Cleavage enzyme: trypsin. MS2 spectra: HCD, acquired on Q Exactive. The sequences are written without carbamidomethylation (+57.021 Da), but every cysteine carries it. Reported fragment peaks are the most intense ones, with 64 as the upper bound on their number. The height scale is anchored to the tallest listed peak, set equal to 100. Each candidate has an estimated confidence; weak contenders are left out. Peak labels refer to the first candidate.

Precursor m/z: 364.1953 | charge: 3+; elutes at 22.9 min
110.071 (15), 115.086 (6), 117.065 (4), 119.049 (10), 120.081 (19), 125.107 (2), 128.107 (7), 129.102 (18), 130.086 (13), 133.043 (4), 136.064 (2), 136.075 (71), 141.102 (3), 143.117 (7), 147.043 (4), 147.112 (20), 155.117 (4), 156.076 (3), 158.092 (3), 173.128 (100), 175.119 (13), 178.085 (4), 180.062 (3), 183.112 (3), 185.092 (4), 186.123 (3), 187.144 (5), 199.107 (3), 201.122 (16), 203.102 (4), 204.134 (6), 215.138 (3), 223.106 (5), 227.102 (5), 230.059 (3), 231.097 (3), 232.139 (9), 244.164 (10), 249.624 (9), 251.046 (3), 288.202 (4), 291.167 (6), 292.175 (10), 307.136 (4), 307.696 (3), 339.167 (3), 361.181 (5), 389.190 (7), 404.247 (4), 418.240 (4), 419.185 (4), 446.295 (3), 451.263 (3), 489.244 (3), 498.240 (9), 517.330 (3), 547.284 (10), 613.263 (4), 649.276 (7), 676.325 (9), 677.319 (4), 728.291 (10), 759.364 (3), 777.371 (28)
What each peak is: 147.112 [y1 +K], 418.240 [y3 +RD], 547.284 [y4 +E], 676.325 [y5 +E], 777.371 [y6 +T], 389.190 [y6++], 489.244 [y8++ +SI], 201.122 [b2 +LS], 129.102 [y1-H2O], 130.086 [y1-NH3], 759.364 [y6-H2O], 183.112 [b2-H2O], 173.128 [a2]
Assignment: LSITEERDK, probability 99%
Modifications: none
Chemical formula: C45H79N13O18
Explained intensity: 40%
Backbone bonds with an ion: 7 of 8
Observed mass: 1089.564 Da
Order taken from the database: R7-D8